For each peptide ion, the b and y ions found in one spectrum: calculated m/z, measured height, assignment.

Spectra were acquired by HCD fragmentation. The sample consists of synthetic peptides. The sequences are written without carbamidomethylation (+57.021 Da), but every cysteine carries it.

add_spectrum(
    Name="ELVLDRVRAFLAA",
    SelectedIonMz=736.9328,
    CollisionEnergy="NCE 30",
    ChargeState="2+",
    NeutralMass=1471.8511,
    peak_mz=[161.092, 243.134, 274.176, 342.202, 452.280, 491.296, 509.793, 526.814, 566.335, 600.348, 615.870, 648.383, 656.890, 672.411, 692.409, 726.414, 747.451, 1018.579],
    int=[9, 22, 3, 8, 100, 12, 3, 3, 2, 6, 3, 9, 12, 42, 20, 5, 7, 2],
    annotation=["y2", "b2", "y3", "b3", "y8++", "b8++", "y9++", "b9++", "y10++", "b10++", "y11++", "y6", "b11++", "y12++", "b12++", "b6", "y7", "y9"]
)

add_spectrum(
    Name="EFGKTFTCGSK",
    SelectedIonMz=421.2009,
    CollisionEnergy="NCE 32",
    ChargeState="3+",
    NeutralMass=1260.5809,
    peak_mz=[147.113, 226.102, 234.145, 276.626, 291.166, 451.197, 462.235, 464.731, 493.242, 552.245, 563.282, 566.776, 699.313, 800.361],
    int=[34, 5, 26, 4, 74, 100, 2, 8, 11, 83, 2, 3, 33, 57],
    annotation=["y1", "y4++", "y2", "y5++", "y3", "y4", "b4", "y8++", "y9++", "y5", "b5", "y10++", "y6", "y7"]
)

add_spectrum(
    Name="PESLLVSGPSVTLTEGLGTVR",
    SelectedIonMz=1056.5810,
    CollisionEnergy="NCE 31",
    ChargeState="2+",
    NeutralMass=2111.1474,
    peak_mz=[175.119, 227.103, 314.135, 427.219, 432.257, 540.303, 602.362, 639.371, 726.403, 731.405, 783.425, 832.452, 945.536, 1046.584, 1145.652, 1329.737, 1386.759, 1473.791, 1572.859, 1685.943, 1799.027, 1886.059],
    int=[4, 21, 30, 30, 5, 31, 14, 13, 4, 3, 3, 8, 5, 17, 5, 39, 51, 100, 40, 14, 1, 3],
    annotation=["y1", "b2", "b3", "b4", "y4", "b5", "y6", "b6", "b7", "y7", "b8", "y8", "y9", "y10", "y11", "y13", "y14", "y15", "y16", "y17", "y18", "y19"]
)

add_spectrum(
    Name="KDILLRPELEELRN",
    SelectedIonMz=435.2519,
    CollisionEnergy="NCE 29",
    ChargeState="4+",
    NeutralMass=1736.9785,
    peak_mz=[133.061, 201.627, 244.129, 289.162, 357.213, 370.245, 402.246, 418.771, 470.297, 483.293, 531.289, 539.835, 578.309, 583.381, 604.356, 634.852, 660.331, 668.877, 739.482, 836.535, 965.578],
    int=[15, 4, 7, 26, 13, 8, 50, 4, 7, 100, 64, 61, 2, 2, 26, 3, 15, 4, 3, 2, 7],
    annotation=["y1", "y3++", "b2", "y2", "b3", "b6++", "y3", "b7++", "b4", "b8++", "y4", "b9++", "y9++", "b5", "b10++", "y10++", "y5", "b11++", "b6", "b7", "b8"]
)

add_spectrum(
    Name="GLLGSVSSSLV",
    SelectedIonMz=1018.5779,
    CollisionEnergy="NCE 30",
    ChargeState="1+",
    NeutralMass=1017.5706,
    peak_mz=[171.113, 231.170, 284.197, 341.218, 428.250, 527.319, 614.351, 701.383, 788.415, 848.472],
    int=[54, 27, 71, 76, 100, 69, 49, 24, 34, 53],
    annotation=["b2", "y2", "b3", "b4", "b5", "b6", "b7", "b8", "b9", "y9"]
)

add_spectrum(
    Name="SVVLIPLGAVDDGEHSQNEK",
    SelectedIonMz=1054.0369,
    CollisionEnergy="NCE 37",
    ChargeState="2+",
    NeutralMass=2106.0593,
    peak_mz=[147.113, 187.108, 286.176, 399.260, 605.289, 798.368, 928.412, 1043.439, 1158.466, 1257.534, 1385.593, 1498.677, 1595.730],
    int=[4, 41, 100, 29, 7, 6, 17, 7, 8, 5, 6, 3, 20],
    annotation=["y1", "b2", "b3", "b4", "y5", "y15++", "y8", "y9", "y10", "y11", "y13", "y14", "y15"]
)

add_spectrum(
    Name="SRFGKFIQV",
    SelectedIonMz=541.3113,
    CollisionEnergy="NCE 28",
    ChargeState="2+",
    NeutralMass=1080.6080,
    peak_mz=[118.086, 244.140, 246.145, 359.229, 362.200, 391.209, 418.742, 448.230, 482.772, 576.325, 691.414, 723.394, 836.478, 838.482, 964.536],
    int=[4, 9, 46, 8, 9, 2, 23, 5, 40, 28, 2, 44, 100, 4, 4],
    annotation=["y1", "b2", "y2", "y3", "b6++", "b3", "b7++", "b4", "b8++", "b5", "y6", "b6", "b7", "y7", "b8"]
)

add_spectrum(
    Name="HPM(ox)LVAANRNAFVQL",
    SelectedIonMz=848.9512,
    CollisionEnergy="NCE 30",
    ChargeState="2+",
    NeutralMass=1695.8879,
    peak_mz=[235.119, 260.160, 359.229, 382.154, 495.238, 594.307, 596.306, 669.840, 719.375, 736.381, 780.422, 783.404, 847.478, 961.521, 1032.558, 1103.596, 1202.664, 1315.748, 1437.742, 1462.783, 1559.836],
    int=[100, 16, 6, 3, 4, 7, 3, 12, 13, 4, 28, 20, 2, 7, 11, 33, 27, 37, 2, 15, 8],
    annotation=["b2", "y2", "y3", "b3", "b4", "b5", "b11++", "b12++", "b13++", "b7", "y14++", "b14++", "y7", "y8", "y9", "y10", "y11", "y12", "b13", "y13", "y14"]
)

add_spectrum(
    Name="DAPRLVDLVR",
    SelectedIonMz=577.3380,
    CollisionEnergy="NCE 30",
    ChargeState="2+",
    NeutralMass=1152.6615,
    peak_mz=[175.119, 187.071, 387.271, 484.306, 502.298, 519.825, 601.367, 652.378, 714.451, 767.405, 880.489, 979.557],
    int=[13, 1, 28, 6, 1, 100, 2, 4, 2, 19, 4, 5],
    annotation=["y1", "b2", "y3", "y8++", "y4", "y9++", "y5", "b6", "y6", "b7", "b8", "b9"]
)

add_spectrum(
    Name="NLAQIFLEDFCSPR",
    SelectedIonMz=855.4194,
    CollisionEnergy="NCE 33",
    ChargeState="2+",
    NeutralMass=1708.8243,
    peak_mz=[175.119, 228.134, 272.172, 299.171, 359.204, 427.230, 519.234, 540.314, 666.303, 687.382, 781.330, 800.466, 910.372, 1023.456, 1170.525, 1283.609, 1411.667, 1482.705],
    int=[6, 100, 15, 55, 15, 33, 10, 14, 41, 4, 27, 1, 37, 38, 88, 39, 21, 15],
    annotation=["y1", "b2", "y2", "b3", "y3", "b4", "y4", "b5", "y5", "b6", "y6", "b7", "y7", "y8", "y9", "y10", "y11", "y12"]
)

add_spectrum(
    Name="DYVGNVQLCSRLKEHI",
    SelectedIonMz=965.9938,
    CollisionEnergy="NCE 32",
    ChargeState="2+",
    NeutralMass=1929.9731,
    peak_mz=[269.161, 279.098, 378.166, 398.203, 549.230, 648.299, 777.414, 826.949, 831.917, 882.516, 900.446, 908.480, 1042.546, 1155.630, 1283.689, 1382.757, 1553.822],
    int=[97, 100, 30, 46, 17, 36, 62, 66, 30, 25, 65, 36, 66, 63, 87, 24, 27],
    annotation=["y2", "b2", "b3", "y3", "b5", "b6", "y13++", "y14++", "b14++", "y7", "b15++", "y15++", "y8", "y9", "y10", "y11", "y13"]
)

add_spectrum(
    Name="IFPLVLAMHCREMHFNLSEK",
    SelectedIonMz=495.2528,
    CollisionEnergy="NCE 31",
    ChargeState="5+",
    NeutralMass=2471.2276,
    peak_mz=[147.113, 261.160, 276.155, 358.213, 363.187, 437.725, 471.297, 476.271, 503.245, 529.910, 570.365, 573.590, 590.314, 597.269, 634.964, 667.987, 705.681, 725.832, 737.383, 794.361, 859.882, 874.442, 895.400, 951.942, 1001.476],
    int=[62, 60, 11, 17, 30, 12, 10, 16, 12, 30, 9, 30, 30, 70, 100, 77, 27, 29, 31, 41, 24, 13, 69, 48, 12],
    annotation=["y1", "b2", "y2", "b3", "y3", "y7++", "b4", "y4", "y8++", "y12+++", "b5", "y13+++", "y5", "y14+++", "y15+++", "y16+++", "y17+++", "y11++", "y6", "y12++", "y13++", "y7", "y14++", "y15++", "y16++"]
)

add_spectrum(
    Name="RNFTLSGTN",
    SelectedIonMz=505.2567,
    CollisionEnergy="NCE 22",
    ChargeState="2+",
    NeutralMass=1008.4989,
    peak_mz=[133.061, 234.108, 271.151, 291.130, 360.195, 378.162, 388.706, 418.220, 439.230, 491.246, 519.267, 592.294, 632.352, 719.383, 776.405, 877.453],
    int=[78, 19, 2, 14, 3, 19, 1, 6, 13, 6, 11, 4, 56, 45, 39, 100],
    annotation=["y1", "y2", "b2", "y3", "b6++", "y4", "b7++", "b3", "b8++", "y5", "b4", "y6", "b5", "b6", "b7", "b8"]
)